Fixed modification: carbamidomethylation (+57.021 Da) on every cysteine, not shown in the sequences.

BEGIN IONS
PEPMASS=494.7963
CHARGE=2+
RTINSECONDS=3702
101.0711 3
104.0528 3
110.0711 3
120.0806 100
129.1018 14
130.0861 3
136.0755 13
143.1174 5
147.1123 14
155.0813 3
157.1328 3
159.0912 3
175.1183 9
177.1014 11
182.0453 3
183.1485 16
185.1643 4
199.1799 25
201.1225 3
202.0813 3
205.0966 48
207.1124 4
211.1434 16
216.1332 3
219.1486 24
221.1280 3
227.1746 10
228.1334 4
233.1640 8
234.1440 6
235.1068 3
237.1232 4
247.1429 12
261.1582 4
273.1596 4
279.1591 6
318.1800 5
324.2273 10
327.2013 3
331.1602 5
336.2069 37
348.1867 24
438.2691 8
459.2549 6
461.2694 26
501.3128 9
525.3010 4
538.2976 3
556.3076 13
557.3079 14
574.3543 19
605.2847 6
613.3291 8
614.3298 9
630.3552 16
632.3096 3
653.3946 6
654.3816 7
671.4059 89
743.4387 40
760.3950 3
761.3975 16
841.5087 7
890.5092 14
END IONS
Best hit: FGLPLLNSK
Posterior probability: 0.99
Mods: none
Elemental formula: C47H77N11O12
Monoisotopic mass: 987.5753 Da
Error: +2.8 ppm
Observed mass: 987.578 Da
Annotated peaks: 120.0806 = imm. F | 671.4059 = y6 | 205.0966 = b2 | 336.2069 = y6++ | 461.2694 = y4 | 199.1799 = LL-CO internal | 348.1867 = y3 | 574.3543 = y5 | 211.1434 = LP internal | 183.1485 = LP-CO internal | 147.1123 = y1 | 129.1018 = y1-H2O | 177.1014 = a2 | 324.2273 = LPL internal | 227.1746 = LL internal | 438.2691 = PLLN internal | 654.3816 = y6-NH3 | 841.5087 = y8 | 653.3946 = y6-H2O | 234.1440 = y2 | 331.1602 = y3-NH3 | 318.1800 = b3 | 525.3010 = PLLNS internal | 228.1334 = LN internal | 130.0861 = y1-NH3 | 327.2013 = y6-H2O++ | 216.1332 = y2-H2O | 202.0813 = NS internal

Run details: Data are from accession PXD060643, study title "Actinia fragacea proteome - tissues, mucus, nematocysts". The analysed material came from Actinia fragacea. Experimental condition: material: nematocysts; extract: SDT buffer protein extract, trypsin digest. Proteins were digested with trypsin. Data were collected on Q Exactive HF.